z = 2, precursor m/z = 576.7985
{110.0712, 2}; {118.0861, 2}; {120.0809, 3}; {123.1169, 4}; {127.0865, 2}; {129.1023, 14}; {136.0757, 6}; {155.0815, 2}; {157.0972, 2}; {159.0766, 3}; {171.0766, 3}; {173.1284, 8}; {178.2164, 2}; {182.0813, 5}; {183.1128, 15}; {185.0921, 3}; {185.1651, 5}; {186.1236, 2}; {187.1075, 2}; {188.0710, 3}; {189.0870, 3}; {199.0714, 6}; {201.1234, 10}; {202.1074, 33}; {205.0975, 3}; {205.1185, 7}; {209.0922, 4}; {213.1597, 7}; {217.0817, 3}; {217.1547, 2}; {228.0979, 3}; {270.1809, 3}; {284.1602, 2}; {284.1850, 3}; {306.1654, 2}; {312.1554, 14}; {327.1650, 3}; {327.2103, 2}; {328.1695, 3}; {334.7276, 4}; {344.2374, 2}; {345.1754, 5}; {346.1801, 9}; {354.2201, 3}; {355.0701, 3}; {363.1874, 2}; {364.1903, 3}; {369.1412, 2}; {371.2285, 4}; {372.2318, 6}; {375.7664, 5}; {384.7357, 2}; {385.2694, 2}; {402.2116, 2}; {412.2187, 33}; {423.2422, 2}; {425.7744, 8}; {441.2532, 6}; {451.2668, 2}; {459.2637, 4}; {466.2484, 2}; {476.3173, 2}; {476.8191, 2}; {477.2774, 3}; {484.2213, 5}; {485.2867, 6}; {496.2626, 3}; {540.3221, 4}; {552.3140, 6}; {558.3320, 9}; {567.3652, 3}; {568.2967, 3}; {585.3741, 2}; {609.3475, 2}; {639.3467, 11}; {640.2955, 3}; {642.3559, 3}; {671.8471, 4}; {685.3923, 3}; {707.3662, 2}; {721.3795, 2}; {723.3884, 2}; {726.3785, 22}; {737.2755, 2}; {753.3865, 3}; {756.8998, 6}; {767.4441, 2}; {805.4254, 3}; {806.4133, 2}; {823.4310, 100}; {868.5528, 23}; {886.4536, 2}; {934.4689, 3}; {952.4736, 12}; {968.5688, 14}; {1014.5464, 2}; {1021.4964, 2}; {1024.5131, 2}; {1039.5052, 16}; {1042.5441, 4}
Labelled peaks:
- 182.08: y1+
- 451.27: y3+
- 552.31: y4+
- 639.35: y5+
- 726.38: y6+
- 823.43: y7+
- 412.22: y7++
- 952.47: y8+
- 1039.51: y9+
- 201.12: b2+
- 805.43: y7-H2O+
- 934.47: y8-H2O+
- 1021.50: y9-H2O+
- 183.11: b2-H2O+
- 312.16: b3-H2O+
- 173.13: a2+
- 157.10: internal PS-CO
- 171.08: internal ST-H2O
- 185.09: internal PS
- 189.09: internal ST
- 199.07: internal SE-H2O
- 217.08: internal SE
- 642.36: internal PSSTRI
- 136.08: imm. Y
Likeliest peptide: LSEPSSTRIY
How sure: confident, 99%
PTMs: none
Elemental formula: C50H81N13O18
Calculated mass: 1151.5823 Da
Matched intensity: 48%
Backbone bonds with an ion: 8 of 9
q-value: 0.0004
Precursor neutral mass: 1151.582 Da
Probable second peptide in the scan: TRTHINYGVKGDVAVV (3+), giving y1+ 118.09, y2+ 217.15, b4+ 496.26, b5+ 609.35, b6+ 723.39, b7+ 886.45, b9+ 1042.54

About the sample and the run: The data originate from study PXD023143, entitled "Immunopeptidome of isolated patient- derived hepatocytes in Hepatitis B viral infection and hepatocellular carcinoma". The sample comes from Homo sapiens. Undigested sample; no protease applied. Instrument: Orbitrap Fusion Lumos; fragmentation: HCD.